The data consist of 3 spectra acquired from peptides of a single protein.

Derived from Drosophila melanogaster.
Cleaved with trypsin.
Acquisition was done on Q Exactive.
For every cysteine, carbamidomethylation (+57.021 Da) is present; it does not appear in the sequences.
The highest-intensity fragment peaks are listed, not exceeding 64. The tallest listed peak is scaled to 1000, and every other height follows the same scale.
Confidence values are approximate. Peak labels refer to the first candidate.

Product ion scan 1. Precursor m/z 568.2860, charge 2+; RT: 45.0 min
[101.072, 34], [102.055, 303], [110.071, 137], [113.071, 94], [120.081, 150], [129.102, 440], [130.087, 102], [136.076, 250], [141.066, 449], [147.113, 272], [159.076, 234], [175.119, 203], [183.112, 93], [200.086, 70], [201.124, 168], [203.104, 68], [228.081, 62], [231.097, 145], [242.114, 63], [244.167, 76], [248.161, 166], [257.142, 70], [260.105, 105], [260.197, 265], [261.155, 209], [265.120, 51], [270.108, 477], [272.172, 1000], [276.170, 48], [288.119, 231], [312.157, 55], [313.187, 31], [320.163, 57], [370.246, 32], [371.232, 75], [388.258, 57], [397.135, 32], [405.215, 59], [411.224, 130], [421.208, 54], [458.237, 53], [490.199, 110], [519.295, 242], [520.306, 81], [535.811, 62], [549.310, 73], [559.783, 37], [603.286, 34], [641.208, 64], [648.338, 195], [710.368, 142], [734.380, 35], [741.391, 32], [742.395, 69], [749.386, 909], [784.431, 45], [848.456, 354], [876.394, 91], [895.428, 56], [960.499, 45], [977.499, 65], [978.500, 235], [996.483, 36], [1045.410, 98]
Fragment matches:
Imm-Q: 101.072
Imm-E: 102.055
y_1-H2O: 129.102
y_1-NH3: 130.087
b_2-H2O: 141.066
y_1: 147.113
b_2: 159.076
int VT-H2O: 183.112
int VT: 201.124
int TE-CO: 203.104
int TE: 231.097
int MQ: 260.105
y_2: 260.197
b_3-H2O: 270.108
b_3: 288.119
y_3-H2O: 370.246
y_3-NH3: 371.232
y_3: 388.258
int TEMQ: 490.199
y_4: 519.295
y_5: 648.338
y_6: 749.386
y_7: 848.456
y_8: 977.499
Candidates, best first:
* GTEVTEMQLK (confidence 0.99)

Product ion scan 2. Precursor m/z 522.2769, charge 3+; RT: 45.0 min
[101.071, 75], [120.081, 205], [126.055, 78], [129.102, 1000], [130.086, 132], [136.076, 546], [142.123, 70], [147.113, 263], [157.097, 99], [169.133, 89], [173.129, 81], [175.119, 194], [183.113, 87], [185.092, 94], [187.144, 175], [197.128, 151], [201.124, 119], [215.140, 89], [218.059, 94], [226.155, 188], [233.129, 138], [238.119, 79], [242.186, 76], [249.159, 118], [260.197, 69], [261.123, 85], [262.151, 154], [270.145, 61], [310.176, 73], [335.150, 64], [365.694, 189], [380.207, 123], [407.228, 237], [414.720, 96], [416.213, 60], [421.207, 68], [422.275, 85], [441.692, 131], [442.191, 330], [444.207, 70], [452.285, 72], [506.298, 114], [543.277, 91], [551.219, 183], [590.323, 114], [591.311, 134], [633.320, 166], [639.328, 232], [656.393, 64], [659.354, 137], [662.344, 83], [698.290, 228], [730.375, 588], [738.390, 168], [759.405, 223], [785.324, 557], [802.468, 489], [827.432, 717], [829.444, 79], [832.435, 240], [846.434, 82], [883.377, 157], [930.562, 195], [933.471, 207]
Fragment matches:
y_1-H2O: 129.102
y_1-NH3: 130.086
Imm-Y: 136.076
y_1: 147.113
b_2: 218.059
y_2: 310.176
y_6++: 365.694
y_3: 407.228
int PPPE: 421.207
int PKPV: 422.275
y_5: 633.320
b_6: 639.328
y_6: 730.375
b_7: 738.390
y_7: 827.432
Candidates, best first:
* GCPKPVVPPPEPYK (confidence 0.99)

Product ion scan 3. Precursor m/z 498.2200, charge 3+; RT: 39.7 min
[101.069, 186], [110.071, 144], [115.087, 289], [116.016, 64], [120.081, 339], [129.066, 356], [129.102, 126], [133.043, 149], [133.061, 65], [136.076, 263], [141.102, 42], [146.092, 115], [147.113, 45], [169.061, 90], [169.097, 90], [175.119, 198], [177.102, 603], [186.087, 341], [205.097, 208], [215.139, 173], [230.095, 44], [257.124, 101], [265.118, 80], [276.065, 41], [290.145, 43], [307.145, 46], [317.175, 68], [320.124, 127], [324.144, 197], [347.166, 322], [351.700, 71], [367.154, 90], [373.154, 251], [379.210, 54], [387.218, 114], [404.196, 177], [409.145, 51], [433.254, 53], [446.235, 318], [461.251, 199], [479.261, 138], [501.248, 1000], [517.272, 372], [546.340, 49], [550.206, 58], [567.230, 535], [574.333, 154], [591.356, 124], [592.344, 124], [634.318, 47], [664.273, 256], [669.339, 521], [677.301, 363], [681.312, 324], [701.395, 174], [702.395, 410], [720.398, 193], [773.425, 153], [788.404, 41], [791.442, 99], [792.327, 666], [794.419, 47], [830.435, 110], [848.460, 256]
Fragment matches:
Imm-H: 110.071
y_1-H2O: 129.102
Imm-C(cam): 133.043
y_1: 147.113
y_2: 307.145
b_2: 324.144
y_3: 404.196
y_4: 501.248
b_4-NH3: 550.206
b_4: 567.230
y_6: 669.339
Candidates, best first:
* WHENPCPAPPCK (confidence 0.99)
Likely co-fragmented peptide: GFDCAVGDR (2+, m/z 498.71): y_1 175.119, b_2 205.097, y_2 290.145, b_3 320.124, y_3 347.166, y_4 446.235, y_5 517.272, y_6 677.301, y_7 792.327

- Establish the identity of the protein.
  AT12568p (Rsph3, Q8T476).

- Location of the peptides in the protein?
  GTEVTEMQLK (29-38), WHENPCPAPPCK (39-50), GCPKPVVPPPEPYK (66-79).

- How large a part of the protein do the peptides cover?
  They cover 9% of the protein, 36 of its 411 residues.